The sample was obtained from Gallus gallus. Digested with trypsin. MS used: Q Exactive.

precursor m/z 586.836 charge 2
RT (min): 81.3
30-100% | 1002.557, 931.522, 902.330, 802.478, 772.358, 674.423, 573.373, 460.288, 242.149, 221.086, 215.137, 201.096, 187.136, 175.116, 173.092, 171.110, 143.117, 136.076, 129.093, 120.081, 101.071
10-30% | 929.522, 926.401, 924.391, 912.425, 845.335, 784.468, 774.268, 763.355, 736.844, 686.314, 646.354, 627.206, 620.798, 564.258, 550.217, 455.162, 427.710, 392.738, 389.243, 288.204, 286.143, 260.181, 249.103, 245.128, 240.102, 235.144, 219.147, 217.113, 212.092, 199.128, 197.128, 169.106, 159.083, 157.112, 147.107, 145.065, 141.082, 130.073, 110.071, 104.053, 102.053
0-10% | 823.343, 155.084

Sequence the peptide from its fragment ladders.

Precursor record: m/z 586.836 | charge 2+ | neutral mass 1171.657 Da.

y series from the C-terminal end, starting value H2O + H+ (19.018):
y1 175.116: +156.098 = R
y2 288.204: +113.088 = L/I
y3 389.243: +101.039 = T
y4 460.288: +71.045 = A
y5 573.373: +113.085 = L/I
y6 674.423: +101.050 = T
y7 802.478: +128.055 = Q
y8 931.522: +129.044 = E
y9 1002.557: +71.035 = A
Gap from the last y ion to MH+: 170.11 = a gap that could be A + V, or G + L/I

b series (read from the N-terminus; start 1.007, a proton):
b2 171.110: +170.103 = a gap that could be A + V, or G + L/I
b3 242.149: +71.039 = A

Together the steps give [170.103]AEQTLATLR, with each open stretch written as its mass. Any L could be I.

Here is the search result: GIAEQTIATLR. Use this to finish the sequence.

- GI: calculated 170.106, observed 170.103
The whole peptide comes to 1171.656 Da, against 1171.657 measured.

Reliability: 99%
Assigned peaks: 175.116 (y1), 288.204 (y2), 389.243 (y3), 460.288 (y4), 573.373 (y5), 674.423 (y6), 802.478 (y7), 931.522 (y8), 1002.557 (y9), 171.110 (b2), 242.149 (b3), 784.468 (y7-H2O), 392.738 (y7-H2O++), 143.117 (a2), 101.071 (imm(Q))